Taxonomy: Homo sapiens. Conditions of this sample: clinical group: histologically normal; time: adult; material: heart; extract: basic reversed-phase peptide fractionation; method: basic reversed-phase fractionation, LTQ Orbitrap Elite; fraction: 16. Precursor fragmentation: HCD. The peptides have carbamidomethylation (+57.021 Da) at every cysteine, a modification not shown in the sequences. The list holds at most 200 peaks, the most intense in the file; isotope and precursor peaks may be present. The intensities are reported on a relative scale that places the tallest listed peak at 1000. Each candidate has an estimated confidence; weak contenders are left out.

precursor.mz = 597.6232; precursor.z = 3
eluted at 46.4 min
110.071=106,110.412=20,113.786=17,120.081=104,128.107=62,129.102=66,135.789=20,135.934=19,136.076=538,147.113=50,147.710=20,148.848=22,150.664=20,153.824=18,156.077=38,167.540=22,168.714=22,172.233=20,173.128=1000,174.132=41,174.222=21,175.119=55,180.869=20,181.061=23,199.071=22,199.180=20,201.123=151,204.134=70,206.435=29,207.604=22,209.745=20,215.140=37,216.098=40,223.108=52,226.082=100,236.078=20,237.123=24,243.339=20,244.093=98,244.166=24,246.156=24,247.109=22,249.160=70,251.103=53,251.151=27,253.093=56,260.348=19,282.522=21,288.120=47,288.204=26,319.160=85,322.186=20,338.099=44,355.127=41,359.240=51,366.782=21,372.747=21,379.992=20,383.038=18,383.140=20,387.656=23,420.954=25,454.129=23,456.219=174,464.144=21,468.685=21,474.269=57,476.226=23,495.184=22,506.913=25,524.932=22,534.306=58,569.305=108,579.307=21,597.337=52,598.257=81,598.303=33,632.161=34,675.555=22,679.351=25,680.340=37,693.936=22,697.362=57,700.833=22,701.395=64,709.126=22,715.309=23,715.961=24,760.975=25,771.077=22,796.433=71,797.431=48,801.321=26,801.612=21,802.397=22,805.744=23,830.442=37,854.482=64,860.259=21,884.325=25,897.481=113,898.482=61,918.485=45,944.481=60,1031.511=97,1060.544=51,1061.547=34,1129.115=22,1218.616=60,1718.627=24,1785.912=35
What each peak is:
mz,ion
173.128,a2
136.076,immonium Y
456.219,y4
201.123,b2
897.481,y8
569.305,y5
110.071,immonium H
226.082,int. EN-H2O
244.093,int. EN
319.160,y3
796.433,y7
204.134,y2
129.102,y1-H2O
898.482,y8 iso1
1218.616,y11
697.362,y6
253.093,int. HD
1060.544,y9
147.113,y1
797.431,y7 iso1
288.120,int. EGT
174.132,a2 iso1
216.098,int. EN-CO
680.340,y6-NH3
1061.547,y9 iso1
251.151,int. IH
679.351,y6-H2O
Possible identities:
  SIENEGTYTVQIHDGK (prob. 0.99)
Formula: C76H119N21O29
Calculated mass: 1789.8483 Da
Error: -0.3 ppm
Intensity explained: 56%
Backbone bonds with an ion: 11 of 15
From protein: Myomesin-2 (MYOM2, P54296)
Precursor neutral mass: 1789.848 Da
Residues the ladder does not order: S1-I2, E3-E5, G6-T7